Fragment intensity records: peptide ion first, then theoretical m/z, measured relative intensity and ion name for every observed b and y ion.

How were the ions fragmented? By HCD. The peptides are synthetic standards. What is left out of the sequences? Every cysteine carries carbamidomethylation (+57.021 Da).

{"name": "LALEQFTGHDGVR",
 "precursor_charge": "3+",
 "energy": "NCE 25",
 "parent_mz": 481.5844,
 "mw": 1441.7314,
 "data": [[175.119,2,"y1+"],[185.128,31,"b2+"],[292.151,1,"y5++"],[298.213,3,"b3+"],[320.662,2,"y6++"],[331.209,6,"y3+"],[371.186,6,"y7++"],[444.720,8,"y8++"],[446.236,4,"y4+"],[508.749,20,"y9++"],[573.270,33,"y10++"],[583.295,3,"y5+"],[629.812,100,"y11++"],[640.316,10,"y6+"],[665.331,52,"y12++"],[741.364,10,"y7+"],[888.432,8,"y8+"],[1016.491,3,"y9+"]]}

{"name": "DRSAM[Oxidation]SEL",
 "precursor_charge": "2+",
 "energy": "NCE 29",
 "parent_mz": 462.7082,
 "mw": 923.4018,
 "data": [[132.102,66,"y1+"],[261.145,3,"y2+"],[272.135,5,"b2+"],[289.124,19,"b5++"],[332.640,11,"b6++"],[348.177,4,"y3+"],[397.161,7,"b7++"],[430.204,25,"b4+"],[577.240,82,"b5+"],[664.272,55,"b6+"],[793.315,100,"b7+"]]}

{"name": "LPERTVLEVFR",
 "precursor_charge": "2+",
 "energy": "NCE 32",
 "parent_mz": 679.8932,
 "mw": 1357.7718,
 "data": [[175.119,100,"y1+"],[211.144,9,"b2+"],[322.187,8,"y2+"],[421.256,60,"y3+"],[469.769,14,"b8++"],[496.288,17,"b4+"],[510.303,74,"y8++"],[519.303,6,"b9++"],[550.298,18,"y4+"],[574.825,15,"y9++"],[597.336,7,"b5+"],[623.351,28,"y10++"],[663.382,18,"y5+"],[696.404,9,"b6+"],[762.451,22,"y6+"],[809.488,13,"b7+"],[863.499,38,"y7+"],[938.531,84,"b8+"],[1037.599,36,"b9+"],[1184.667,32,"b10+"]]}

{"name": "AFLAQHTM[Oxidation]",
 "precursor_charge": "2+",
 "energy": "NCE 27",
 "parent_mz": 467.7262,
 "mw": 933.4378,
 "data": [[166.053,26,"y1+"],[219.113,61,"b2+"],[267.101,5,"y2+"],[332.197,12,"b3+"],[358.673,14,"y6++"],[403.234,1,"b4+"],[404.160,20,"y3+"],[432.208,6,"y7++"],[532.218,18,"y4+"],[603.255,82,"y5+"],[716.340,100,"y6+"],[863.408,3,"y7+"]]}

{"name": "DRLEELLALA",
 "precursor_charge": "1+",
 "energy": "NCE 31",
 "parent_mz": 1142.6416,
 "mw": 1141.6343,
 "data": [[272.135,12,"b2+"],[514.262,21,"b4+"],[643.305,33,"b5+"],[756.389,11,"b6+"],[869.473,17,"b7+"],[940.510,25,"b8+"],[1027.615,100,"y9+"],[1053.594,35,"b9+"]]}

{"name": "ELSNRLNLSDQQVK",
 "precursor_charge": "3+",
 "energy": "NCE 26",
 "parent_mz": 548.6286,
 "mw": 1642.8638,
 "data": [[147.113,11,"y1+"],[243.134,6,"b2+"],[246.181,2,"y2+"],[309.166,1,"y5++"],[352.682,7,"y6++"],[374.240,2,"y3+"],[409.224,5,"y7++"],[502.298,13,"y4+"],[600.310,1,"b5+"],[600.838,5,"y10++"],[617.325,39,"y5+"],[657.860,18,"y11++"],[701.376,100,"y12++"],[704.357,68,"y6+"],[757.918,6,"y13++"],[817.441,20,"y7+"],[827.437,5,"b7+"],[931.484,8,"y8+"]]}

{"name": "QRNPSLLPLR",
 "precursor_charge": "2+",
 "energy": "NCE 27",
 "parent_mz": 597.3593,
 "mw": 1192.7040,
 "data": [[175.119,100,"y1+"],[285.167,34,"b2+"],[385.256,36,"y3+"],[399.210,47,"b3+"],[453.761,12,"b8++"],[498.340,15,"y4+"],[696.379,18,"b6+"],[795.509,73,"y7+"],[809.463,87,"b7+"],[909.552,65,"y8+"],[1019.600,59,"b9+"]]}

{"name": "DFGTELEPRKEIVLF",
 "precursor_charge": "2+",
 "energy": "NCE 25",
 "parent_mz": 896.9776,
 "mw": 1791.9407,
 "data": [[166.086,30,"y1+"],[263.103,13,"b2+"],[279.170,30,"y2+"],[421.172,26,"b4+"],[550.214,23,"b5+"],[663.298,36,"b6+"],[708.362,35,"b12++"],[757.896,95,"b13++"],[765.930,30,"y13++"],[792.341,40,"b7+"],[814.438,100,"b14++"],[839.464,87,"y14++"],[1001.614,62,"y8+"]]}